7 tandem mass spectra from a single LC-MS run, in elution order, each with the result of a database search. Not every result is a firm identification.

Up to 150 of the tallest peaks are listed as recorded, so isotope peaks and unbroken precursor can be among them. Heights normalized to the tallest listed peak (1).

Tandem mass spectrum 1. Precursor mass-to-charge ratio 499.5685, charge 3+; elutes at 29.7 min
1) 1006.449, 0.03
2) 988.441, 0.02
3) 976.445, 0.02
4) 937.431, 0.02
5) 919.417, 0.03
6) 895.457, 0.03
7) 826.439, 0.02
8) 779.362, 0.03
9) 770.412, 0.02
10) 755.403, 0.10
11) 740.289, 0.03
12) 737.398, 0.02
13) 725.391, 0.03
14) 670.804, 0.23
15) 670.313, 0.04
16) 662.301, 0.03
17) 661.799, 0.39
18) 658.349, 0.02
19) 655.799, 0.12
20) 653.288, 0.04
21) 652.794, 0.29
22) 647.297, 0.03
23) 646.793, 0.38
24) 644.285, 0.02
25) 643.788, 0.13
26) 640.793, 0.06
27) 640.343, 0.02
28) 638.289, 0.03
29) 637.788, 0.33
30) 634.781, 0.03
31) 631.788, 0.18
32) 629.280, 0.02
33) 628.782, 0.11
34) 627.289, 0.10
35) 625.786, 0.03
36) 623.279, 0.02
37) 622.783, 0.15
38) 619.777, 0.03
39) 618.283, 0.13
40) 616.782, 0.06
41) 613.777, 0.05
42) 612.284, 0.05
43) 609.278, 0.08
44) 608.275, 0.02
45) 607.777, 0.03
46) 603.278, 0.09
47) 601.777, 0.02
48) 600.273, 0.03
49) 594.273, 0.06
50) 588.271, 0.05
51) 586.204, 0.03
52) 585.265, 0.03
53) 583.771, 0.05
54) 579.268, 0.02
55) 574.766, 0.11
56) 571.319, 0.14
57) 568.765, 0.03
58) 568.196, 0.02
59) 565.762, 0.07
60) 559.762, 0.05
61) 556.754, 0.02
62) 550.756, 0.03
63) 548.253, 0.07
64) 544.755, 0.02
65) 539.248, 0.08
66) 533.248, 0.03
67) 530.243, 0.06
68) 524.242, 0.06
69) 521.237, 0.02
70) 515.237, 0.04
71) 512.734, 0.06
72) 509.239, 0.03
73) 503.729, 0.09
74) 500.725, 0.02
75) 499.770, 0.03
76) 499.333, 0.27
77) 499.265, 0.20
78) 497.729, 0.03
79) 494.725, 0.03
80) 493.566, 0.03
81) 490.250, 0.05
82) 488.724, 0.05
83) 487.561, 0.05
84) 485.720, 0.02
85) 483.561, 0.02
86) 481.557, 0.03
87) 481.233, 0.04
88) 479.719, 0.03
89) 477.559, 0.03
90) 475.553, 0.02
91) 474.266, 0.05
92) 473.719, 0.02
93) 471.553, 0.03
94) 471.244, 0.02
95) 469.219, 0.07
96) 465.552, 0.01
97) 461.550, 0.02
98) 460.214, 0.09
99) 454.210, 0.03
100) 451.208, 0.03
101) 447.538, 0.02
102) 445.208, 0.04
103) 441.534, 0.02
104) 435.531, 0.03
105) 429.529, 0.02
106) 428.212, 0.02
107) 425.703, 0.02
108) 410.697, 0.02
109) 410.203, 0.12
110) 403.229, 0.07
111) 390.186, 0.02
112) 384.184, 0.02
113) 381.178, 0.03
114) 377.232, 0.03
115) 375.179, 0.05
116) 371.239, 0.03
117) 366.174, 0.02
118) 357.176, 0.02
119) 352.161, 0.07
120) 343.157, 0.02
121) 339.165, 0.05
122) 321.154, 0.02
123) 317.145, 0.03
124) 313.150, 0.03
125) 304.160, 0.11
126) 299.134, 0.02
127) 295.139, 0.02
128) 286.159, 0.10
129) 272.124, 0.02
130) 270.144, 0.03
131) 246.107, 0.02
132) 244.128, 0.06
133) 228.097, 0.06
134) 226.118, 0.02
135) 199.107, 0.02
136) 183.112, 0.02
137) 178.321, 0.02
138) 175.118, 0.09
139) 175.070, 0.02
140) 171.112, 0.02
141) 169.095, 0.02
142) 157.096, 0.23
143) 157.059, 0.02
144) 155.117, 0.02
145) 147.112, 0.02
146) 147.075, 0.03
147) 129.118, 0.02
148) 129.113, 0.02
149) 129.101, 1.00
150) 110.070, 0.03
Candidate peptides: no confident match
Observed mass: 1495.684 Da

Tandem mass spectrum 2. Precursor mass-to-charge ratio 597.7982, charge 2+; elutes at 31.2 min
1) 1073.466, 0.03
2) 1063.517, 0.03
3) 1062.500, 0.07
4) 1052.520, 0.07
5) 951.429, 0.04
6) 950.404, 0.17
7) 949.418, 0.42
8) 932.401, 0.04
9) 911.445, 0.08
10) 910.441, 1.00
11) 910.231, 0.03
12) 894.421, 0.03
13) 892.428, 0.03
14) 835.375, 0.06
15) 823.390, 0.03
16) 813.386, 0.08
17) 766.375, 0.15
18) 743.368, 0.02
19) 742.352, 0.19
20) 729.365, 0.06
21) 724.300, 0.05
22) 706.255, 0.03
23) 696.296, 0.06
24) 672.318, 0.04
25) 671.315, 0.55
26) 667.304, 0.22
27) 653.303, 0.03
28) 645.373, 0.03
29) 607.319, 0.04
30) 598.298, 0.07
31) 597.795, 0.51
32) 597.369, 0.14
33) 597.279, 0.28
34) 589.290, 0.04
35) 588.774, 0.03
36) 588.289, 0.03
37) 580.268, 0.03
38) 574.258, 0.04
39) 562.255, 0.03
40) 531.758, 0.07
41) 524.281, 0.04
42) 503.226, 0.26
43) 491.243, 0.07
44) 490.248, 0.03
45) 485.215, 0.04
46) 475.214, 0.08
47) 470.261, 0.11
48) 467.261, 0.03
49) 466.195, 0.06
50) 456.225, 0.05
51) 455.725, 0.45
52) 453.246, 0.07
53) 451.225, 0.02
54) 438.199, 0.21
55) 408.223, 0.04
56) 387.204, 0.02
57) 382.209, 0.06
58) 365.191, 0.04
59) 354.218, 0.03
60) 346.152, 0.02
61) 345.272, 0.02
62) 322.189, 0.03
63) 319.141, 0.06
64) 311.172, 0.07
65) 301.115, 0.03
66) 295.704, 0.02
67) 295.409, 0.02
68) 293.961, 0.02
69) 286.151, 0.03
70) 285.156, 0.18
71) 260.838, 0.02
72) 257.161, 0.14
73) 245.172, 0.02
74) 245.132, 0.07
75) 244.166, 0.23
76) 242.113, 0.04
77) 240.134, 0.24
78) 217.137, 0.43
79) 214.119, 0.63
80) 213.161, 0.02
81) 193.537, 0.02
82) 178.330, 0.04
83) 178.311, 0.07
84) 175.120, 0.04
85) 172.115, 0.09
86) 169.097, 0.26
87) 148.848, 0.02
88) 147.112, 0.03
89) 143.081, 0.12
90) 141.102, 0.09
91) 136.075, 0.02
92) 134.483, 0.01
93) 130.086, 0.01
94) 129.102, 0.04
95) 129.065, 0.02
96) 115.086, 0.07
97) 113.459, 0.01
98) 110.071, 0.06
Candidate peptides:
- AAAAPAAPAPSHY	high, 99%
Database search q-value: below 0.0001; Observed mass: 1193.582 Da; Termini: one end was not made by the enzyme; Residues the ladder does not order: P10-S11, H12-Y13
Interpreted peaks:
  110.071 immonium H
  115.086 a2
  136.075 immonium Y
  141.102 internal AP-CO
  143.081 b2
  169.097 internal AP
  214.119 b3
  240.134 internal AAP
  257.161 a4
  285.156 b4
  311.172 internal AAAP
  319.141 y2
  382.209 b5
  408.223 internal PAAPA
  453.246 b6
  455.725 y9++
  456.225 y9++ 13C
  485.215 y4-H2O
  491.243 y10++
  503.226 y4
  524.281 b7
  574.258 y5
  589.290 precursor-NH3++
  597.795 precursor++
  598.298 precursor++ 13C
  653.303 y6-H2O
  671.315 y6
  672.318 y6 13C
  742.352 y7
  813.386 y8
  892.428 y9-H2O
  910.441 y9
  911.445 y9 13C
  1052.520 y11

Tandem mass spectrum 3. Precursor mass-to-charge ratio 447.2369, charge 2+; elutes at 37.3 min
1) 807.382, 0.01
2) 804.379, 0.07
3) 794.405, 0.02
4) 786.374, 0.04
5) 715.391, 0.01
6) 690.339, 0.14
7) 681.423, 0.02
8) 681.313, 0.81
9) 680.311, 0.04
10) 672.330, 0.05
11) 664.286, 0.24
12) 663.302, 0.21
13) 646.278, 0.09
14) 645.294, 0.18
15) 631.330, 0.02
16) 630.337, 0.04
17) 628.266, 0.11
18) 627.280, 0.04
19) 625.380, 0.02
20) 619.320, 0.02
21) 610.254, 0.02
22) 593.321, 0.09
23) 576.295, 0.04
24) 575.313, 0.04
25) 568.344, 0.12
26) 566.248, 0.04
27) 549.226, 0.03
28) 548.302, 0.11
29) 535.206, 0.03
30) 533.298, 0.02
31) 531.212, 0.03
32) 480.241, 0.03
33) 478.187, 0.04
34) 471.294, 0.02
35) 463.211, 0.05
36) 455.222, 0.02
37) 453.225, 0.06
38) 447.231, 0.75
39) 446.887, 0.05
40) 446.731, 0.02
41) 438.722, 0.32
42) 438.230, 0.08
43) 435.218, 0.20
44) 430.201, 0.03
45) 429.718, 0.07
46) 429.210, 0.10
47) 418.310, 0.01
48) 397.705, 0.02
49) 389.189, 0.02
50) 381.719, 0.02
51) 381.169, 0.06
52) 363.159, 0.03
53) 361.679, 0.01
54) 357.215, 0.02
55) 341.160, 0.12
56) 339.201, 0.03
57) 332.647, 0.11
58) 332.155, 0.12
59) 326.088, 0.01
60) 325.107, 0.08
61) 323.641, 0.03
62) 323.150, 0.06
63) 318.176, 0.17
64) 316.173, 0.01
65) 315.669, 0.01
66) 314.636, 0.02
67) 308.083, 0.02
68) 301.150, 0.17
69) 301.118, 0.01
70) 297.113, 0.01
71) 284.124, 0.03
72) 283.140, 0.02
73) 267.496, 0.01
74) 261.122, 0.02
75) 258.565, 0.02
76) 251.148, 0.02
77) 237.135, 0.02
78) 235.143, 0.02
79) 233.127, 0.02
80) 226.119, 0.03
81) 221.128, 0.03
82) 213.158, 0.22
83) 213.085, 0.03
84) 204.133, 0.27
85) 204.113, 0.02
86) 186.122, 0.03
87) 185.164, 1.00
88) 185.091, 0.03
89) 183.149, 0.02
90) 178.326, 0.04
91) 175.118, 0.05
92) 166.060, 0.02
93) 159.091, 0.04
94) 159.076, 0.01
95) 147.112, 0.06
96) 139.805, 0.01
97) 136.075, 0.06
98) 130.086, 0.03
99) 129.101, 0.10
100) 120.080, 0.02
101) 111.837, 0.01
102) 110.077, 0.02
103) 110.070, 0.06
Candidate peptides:
- VIPELNGK with an aluminium ion in place of three protons (+23.958 Da) (unlocalised)	fairly high, 90%
Observed mass: 892.459 Da
Interpreted peaks:
  129.101 y1-H2O
  130.086 y1-NH3
  147.112 y1
  185.164 a2
  186.122 y2-H2O
  204.133 y2
  213.158 b2
  284.124 y5-NH3++
  301.150 y3-NH3
  318.176 y3
  332.155 y6-H2O++
  332.647 y6-NH3++
  341.160 y6++
  389.189 y7-NH3++
  397.705 y7++
  435.218 a4
  438.230 precursor-H2O++
  438.722 precursor-NH3++
  463.211 b4
  478.187 internal PE[Cation:Al]LN
  535.206 internal PE[Cation:Al]LNG
  548.302 a5
  566.248 y5-H2O
  576.295 b5
  663.302 y6-H2O
  664.286 y6-NH3
  672.330 b6-H2O
  681.313 y6
  690.339 b6
  794.405 y7

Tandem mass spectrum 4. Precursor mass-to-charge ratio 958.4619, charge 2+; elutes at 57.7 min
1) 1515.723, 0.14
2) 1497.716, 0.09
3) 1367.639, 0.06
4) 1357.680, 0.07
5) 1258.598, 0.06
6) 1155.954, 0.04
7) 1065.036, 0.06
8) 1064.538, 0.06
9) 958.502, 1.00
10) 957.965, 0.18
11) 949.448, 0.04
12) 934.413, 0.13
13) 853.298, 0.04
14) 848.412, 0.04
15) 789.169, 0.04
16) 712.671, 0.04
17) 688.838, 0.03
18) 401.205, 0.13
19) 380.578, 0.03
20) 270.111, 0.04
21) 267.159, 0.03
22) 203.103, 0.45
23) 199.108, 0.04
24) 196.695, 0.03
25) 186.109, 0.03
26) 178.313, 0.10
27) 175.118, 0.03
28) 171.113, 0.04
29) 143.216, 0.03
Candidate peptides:
- EYNGAVHYPINVGTPTPS	fairly high, 90%
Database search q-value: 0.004; Observed mass: 1914.909 Da; Termini: one end was not made by the enzyme; Residues the ladder does not order: E1-Y8, P9-N11, G13-T14, P15-T16, P17-S18
Interpreted peaks:
  171.113 internal AV
  199.108 internal TP
  203.103 y2
  401.205 y4
  848.412 b16-H2O++
  934.413 b8
  949.448 precursor-H2O++
  1258.598 b11
  1357.680 b12
  1497.716 b14-H2O
  1515.723 b14

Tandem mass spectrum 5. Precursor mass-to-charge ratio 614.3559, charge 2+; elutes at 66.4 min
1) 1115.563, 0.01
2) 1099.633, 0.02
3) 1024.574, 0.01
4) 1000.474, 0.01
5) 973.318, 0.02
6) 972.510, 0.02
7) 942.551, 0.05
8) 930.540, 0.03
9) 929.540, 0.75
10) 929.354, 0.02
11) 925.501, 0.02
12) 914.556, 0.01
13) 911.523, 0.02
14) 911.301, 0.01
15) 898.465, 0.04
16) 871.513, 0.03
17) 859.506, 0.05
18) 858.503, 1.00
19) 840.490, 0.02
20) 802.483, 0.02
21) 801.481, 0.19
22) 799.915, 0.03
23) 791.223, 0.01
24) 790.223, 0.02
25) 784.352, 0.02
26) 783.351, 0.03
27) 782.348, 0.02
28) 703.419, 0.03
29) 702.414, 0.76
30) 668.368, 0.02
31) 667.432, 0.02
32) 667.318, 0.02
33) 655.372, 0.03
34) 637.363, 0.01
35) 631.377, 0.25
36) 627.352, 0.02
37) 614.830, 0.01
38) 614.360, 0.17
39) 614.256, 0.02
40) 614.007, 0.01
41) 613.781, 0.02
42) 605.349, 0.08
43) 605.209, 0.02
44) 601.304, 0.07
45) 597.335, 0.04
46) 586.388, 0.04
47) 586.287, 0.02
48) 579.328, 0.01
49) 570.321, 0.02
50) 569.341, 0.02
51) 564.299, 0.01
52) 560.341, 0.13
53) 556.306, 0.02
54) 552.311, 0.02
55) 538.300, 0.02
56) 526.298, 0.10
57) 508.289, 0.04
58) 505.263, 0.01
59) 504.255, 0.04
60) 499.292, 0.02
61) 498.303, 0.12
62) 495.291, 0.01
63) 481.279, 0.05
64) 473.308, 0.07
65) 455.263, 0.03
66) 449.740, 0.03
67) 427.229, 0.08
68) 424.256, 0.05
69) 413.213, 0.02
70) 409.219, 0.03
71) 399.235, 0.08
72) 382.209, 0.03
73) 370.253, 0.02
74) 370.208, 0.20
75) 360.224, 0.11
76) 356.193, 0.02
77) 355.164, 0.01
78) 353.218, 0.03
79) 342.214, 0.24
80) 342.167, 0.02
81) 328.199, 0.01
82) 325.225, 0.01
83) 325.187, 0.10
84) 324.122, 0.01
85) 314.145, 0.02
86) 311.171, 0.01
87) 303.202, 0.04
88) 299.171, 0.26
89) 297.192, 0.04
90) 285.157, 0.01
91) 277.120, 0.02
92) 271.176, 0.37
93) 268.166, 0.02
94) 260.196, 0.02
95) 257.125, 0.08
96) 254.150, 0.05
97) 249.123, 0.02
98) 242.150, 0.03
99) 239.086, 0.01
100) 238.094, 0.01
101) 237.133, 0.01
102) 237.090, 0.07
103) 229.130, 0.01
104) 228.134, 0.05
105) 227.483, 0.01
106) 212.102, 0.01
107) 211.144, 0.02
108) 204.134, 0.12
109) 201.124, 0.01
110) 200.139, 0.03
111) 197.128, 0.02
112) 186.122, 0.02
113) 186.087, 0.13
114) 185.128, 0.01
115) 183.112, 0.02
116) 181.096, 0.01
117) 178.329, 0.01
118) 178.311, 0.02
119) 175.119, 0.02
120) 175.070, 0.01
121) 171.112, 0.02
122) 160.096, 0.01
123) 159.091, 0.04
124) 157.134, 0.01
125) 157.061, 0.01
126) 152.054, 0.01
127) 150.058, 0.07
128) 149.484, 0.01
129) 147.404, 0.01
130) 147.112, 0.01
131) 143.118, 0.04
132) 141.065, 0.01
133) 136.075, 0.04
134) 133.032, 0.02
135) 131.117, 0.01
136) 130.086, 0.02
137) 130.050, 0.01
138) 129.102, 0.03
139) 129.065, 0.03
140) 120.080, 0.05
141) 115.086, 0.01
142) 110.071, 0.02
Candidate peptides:
- AGGLAGVAASLGVGK	high, 99%
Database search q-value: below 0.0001; Observed mass: 1226.697 Da; Residues the ladder does not order: A1-G2
Interpreted peaks:
  129.065 b2
  129.102 y1-H2O
  130.086 y1-NH3
  143.118 internal GL-CO
  147.112 y1
  157.134 internal LA-CO
  171.112 internal GL
  183.112 internal SL-H2O
  185.128 internal LA
  186.087 b3
  186.122 y2-H2O
  201.124 internal SL
  204.134 y2
  228.134 internal GGL
  242.150 internal GLA
  271.176 a4
  299.171 b4
  303.202 y3
  342.214 y4-H2O
  360.224 y4
  370.208 b5
  399.235 a6
  409.219 b6-H2O
  427.229 b6
  473.308 y5
  498.303 a7
  508.289 b7-H2O
  526.298 b7
  560.341 y6
  569.341 a8
  570.321 y14-NH3++
  579.328 b8-H2O
  597.335 b8
  605.349 precursor-H2O++
  614.360 precursor++
  631.377 y7
  668.368 b9
  702.414 y8
  703.419 y8 13C
  801.481 y9
  802.483 y9 13C
  840.490 y10-H2O
  858.503 y10
  859.506 y10 13C
  911.523 y11-H2O
  925.501 b12
  929.540 y11
  930.540 y11 13C
  1024.574 b13

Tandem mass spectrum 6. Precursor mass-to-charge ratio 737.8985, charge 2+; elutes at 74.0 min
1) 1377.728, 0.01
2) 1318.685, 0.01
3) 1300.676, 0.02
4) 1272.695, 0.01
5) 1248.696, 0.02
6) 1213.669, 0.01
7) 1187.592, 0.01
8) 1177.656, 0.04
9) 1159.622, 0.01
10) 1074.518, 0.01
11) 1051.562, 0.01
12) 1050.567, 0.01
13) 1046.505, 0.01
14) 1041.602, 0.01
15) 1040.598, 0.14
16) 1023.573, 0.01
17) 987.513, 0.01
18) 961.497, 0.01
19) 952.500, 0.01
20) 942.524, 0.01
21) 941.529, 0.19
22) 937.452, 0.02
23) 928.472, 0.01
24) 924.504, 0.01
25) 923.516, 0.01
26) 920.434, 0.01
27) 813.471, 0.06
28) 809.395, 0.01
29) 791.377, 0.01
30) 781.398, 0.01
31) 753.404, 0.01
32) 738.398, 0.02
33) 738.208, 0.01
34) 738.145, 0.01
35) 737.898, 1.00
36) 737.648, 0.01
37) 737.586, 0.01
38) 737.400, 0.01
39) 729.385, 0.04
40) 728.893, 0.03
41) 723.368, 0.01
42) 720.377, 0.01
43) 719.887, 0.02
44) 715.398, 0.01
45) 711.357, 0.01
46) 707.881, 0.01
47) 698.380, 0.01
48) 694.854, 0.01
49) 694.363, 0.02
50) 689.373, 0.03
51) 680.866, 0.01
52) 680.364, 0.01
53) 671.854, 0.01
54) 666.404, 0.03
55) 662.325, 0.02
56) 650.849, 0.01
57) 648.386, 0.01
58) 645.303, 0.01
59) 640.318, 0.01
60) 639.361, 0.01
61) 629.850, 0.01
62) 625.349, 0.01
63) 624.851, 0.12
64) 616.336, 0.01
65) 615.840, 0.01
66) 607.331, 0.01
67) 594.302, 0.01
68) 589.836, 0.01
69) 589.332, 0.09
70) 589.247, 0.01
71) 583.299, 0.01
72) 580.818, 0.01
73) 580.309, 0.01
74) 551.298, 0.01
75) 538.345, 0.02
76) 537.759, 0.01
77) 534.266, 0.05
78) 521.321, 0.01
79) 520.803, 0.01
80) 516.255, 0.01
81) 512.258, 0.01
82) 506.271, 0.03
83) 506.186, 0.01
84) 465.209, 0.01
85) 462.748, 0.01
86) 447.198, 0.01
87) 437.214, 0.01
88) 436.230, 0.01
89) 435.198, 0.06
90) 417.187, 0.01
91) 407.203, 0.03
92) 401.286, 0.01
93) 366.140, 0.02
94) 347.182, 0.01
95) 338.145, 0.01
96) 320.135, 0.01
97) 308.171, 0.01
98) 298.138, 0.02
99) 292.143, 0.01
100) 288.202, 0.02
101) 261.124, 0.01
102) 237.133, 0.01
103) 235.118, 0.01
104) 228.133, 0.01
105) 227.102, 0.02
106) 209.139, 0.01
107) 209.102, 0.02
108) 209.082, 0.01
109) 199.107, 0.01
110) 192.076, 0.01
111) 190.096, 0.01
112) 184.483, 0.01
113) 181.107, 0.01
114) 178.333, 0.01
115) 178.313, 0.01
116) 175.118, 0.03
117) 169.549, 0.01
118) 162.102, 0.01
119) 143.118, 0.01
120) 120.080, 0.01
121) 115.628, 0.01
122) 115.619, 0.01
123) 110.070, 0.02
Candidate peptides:
- PEAHVQFQHILR	high, 99%
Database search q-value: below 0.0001; Observed mass: 1473.782 Da; Termini: one end was not made by the enzyme; Residues the ladder does not order: none
Interpreted peaks:
  110.070 immonium H
  120.080 immonium F
  175.118 y1
  181.107 internal AH-CO
  199.107 a2
  209.102 internal AH
  209.139 internal HV-CO
  227.102 b2
  228.133 internal VQ
  237.133 internal HV
  288.202 y2
  298.138 b3
  308.171 internal AHV
  320.135 internal EAH-H2O
  338.145 internal EAH
  401.286 y3
  407.203 a4
  417.187 b4-H2O
  435.198 b4
  436.230 internal AHVQ
  437.214 internal EAHV
  506.271 a5
  512.258 internal HVQF
  516.255 b5-H2O
  520.803 y8++
  521.321 y4-NH3
  534.266 b5
  537.759 b9++
  538.345 y4
  580.818 y9-NH3++
  589.332 y9++
  589.836 y9++ 13C
  594.302 b10++
  616.336 y10-NH3++
  624.851 y10++
  625.349 y10++ 13C
  645.303 b6-NH3
  650.849 b11++
  662.325 b6
  666.404 y5
  680.364 y11-H2O++
  680.866 y11-H2O++ 13C
  689.373 y11++
  728.893 precursor-H2O++
  729.385 precursor-NH3++
  737.898 precursor++
  738.398 precursor++ 13C
  781.398 a7
  791.377 b7-H2O
  809.395 b7
  813.471 y6
  924.504 y7-NH3
  937.452 b8
  941.529 y7
  1023.573 y8-NH3
  1040.598 y8
  1041.602 y8 13C
  1074.518 b9
  1177.656 y9
  1187.592 b10
  1248.696 y10
  1300.676 b11
  1377.728 y11

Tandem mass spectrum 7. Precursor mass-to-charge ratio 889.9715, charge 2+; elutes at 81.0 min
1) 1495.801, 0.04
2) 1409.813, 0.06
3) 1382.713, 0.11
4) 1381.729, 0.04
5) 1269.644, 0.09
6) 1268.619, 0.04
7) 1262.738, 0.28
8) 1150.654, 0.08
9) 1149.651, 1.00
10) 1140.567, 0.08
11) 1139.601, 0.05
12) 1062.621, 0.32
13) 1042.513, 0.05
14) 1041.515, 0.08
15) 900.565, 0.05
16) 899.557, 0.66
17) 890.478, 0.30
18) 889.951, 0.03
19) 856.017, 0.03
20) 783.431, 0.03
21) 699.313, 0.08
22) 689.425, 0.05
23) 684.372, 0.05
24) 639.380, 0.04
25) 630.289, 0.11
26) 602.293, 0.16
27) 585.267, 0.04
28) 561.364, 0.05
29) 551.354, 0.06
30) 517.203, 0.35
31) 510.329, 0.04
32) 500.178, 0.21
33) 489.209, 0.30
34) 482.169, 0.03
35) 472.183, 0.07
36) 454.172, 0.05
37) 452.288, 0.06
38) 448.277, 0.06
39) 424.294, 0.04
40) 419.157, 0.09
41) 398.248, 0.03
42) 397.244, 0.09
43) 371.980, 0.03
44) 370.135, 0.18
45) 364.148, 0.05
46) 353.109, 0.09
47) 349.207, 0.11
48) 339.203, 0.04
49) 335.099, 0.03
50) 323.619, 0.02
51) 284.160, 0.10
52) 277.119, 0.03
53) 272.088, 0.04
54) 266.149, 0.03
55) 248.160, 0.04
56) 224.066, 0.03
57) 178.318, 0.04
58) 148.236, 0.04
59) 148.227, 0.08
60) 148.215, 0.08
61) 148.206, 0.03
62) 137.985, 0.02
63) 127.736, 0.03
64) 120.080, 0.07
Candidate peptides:
- H[Oxidation]SEFISYPIQLVTTK	medium, 70%
Observed mass: 1777.928 Da
Interpreted peaks:
  120.080 immonium F
  248.160 y2
  277.119 internal EF
  339.203 internal PIQ
  349.207 y3
  364.148 internal SEF
  370.135 b3
  448.277 y4
  452.288 internal PIQL
  489.209 a4
  517.203 b4
  551.354 internal PIQLV
  561.364 y5
  602.293 a5
  630.289 b5
  689.425 y6
  699.313 b6-H2O
  899.557 y8
  900.565 y8 13C
  1062.621 y9
  1149.651 y10
  1150.654 y10 13C
  1262.738 y11
  1409.813 y12

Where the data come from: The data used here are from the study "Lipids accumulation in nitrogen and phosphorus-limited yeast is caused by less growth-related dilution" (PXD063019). The study covers Yarrowia lipolytica and Rhodotorula toruloides. Experimental condition: strain: IFO0880; material: cells; method: label-free data-dependent acquisition, Orbitrap Fusion Lumos. Peptides were produced with trypsin as the protease. Acquired with HCD fragmentation.